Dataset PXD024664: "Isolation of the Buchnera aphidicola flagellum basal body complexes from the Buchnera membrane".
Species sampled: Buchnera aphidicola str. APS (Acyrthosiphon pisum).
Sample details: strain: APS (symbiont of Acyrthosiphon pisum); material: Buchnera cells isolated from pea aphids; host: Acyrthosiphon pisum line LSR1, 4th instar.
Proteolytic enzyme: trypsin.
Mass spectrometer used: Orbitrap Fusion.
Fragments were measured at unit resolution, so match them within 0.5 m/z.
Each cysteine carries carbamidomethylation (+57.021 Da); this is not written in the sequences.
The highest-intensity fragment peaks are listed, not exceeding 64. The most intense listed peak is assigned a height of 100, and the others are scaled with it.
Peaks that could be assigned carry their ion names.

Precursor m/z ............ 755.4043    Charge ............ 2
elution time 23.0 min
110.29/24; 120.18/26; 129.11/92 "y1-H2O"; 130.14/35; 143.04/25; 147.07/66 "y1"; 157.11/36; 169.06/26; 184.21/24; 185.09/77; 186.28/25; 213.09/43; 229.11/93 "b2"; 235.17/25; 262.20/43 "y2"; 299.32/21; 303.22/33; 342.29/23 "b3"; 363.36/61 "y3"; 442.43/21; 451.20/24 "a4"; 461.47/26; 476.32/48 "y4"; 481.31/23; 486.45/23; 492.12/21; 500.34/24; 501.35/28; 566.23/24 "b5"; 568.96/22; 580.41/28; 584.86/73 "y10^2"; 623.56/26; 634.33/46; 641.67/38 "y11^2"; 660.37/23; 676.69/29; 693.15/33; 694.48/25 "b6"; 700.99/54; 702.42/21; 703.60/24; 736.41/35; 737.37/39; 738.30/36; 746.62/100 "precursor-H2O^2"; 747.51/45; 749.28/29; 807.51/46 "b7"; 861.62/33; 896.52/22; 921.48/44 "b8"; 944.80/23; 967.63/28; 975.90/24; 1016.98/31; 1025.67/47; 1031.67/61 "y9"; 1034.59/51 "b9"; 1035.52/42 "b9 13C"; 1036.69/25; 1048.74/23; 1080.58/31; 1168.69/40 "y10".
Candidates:
1. NNLHSQINIITDK, firm
Elemental formula: C64H108N20O22
Precursor error: -0.4 ppm
Share of listed intensity explained: 42%
Bond coverage: 11 of 12
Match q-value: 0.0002
From protein: Trigger factor (tig, P57546)
Observed mass: 1508.794 Da
Stretches of unproven order: none